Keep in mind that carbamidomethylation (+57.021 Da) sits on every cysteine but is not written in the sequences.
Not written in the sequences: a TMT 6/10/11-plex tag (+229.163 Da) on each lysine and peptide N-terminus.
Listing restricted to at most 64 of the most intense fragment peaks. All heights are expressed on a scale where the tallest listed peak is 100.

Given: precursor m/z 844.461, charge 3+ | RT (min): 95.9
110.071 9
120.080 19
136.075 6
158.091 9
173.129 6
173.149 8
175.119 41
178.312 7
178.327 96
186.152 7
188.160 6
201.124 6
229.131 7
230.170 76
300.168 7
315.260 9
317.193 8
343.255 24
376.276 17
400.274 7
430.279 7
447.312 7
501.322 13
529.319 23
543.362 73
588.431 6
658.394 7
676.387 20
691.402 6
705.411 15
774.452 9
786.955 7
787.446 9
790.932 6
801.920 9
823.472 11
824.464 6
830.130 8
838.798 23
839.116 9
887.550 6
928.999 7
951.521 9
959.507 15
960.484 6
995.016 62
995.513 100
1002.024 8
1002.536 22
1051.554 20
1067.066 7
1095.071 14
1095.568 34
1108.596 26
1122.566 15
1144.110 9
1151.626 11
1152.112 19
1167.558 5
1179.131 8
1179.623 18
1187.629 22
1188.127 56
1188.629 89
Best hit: LGEFFQTKYDWDLLAAR (99%)
Molecular formula: C114[13C]8H181N25[15N]2O31 | Calculated monoisotopic mass: 2530.3626 Da | Matched intensity: 58% | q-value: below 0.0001 | Source protein: 116 kDa U5 small nuclear ribonucleoprotein component (EFTUD2, Q15029) | Location: 714-730 | Species: Homo sapiens | Neutral mass: 2530.361 Da
Matched peaks: 120.08 is imm F; 136.08 is imm Y; 158.09 is y1-17; 175.12 is y1; 229.13 is y2-17; 230.17 is whole tag; 300.17 is y3-17; 315.26 is a1; 317.19 is y3; 343.26 is b1; 400.27 is b2; 430.28 is y4; 501.32 is a3; 529.32 is b3; 543.36 is y5; 658.39 is y6; 676.39 is b4; 705.41 is b8^2+; 786.96 is b9^2+; 790.93 is y11^2+; 838.80 is prec-17^3+; 929.00 is b11-17^2+; 951.52 is b6; 959.51 is y8; 995.02 is b12^2+; 995.51 is b12^2+ 13C; 1002.02 is y14^2+; 1051.55 is b13^2+; 1095.07 is y16^2+; 1095.57 is y16^2+ 13C; 1122.57 is y9; 1179.13 is b16^2+; 1179.62 is b16^2+ 13C

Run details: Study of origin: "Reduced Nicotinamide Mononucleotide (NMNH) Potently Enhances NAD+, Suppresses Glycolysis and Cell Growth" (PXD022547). In terms of species, the sample is from Homo sapiens. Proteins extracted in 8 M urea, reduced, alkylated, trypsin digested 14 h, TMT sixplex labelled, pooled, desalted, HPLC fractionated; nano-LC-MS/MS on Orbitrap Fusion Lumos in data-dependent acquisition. Sample conditions: material: cultured cells. Proteolysis: trypsin. Recorded with HCD fragmentation (instrument: Orbitrap Fusion Lumos).